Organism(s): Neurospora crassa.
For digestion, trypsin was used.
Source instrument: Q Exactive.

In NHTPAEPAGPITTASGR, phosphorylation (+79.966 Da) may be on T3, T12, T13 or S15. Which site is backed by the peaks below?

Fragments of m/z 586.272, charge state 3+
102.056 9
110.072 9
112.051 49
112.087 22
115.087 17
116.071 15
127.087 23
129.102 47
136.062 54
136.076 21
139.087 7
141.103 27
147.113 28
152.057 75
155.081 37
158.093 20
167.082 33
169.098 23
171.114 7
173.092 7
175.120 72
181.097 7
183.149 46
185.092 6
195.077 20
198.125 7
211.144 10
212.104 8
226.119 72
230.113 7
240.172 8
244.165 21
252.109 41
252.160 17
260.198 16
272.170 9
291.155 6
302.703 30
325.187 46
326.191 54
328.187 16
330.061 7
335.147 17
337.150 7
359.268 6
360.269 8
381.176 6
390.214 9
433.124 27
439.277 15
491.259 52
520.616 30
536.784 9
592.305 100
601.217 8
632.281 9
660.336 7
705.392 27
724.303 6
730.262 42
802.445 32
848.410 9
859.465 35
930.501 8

The modification lies on T3, hence NHT(ph)PAEPAGPITTASGR. Evidence: y6 at 592.305, b6 at 730.262 and y9 at 859.465. Fits T3. Does not fit T12. It is T3, and not T13, that fits y5 at 491.259, y6 at 592.305 and b6 at 730.262. Checked against y5 at 491.259, y6 at 592.305 and b6 at 730.262: T3 fits, no fit for S15.

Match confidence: almost certain
Peak annotations:
592.31 → y6
226.12 → internal-PAG
175.12 → y1
491.26 → y5
730.26 → b6
252.11 → b2
859.47 → y9
802.45 → y8
433.12 → b3
705.39 → y7
112.09 → imm R-NH3
158.09 → y1-NH3
335.15 → b3-H3PO4
102.06 → imm E
110.07 → imm H
390.21 → y4
632.28 → b6-H3PO4
601.22 → b5
930.50 → y10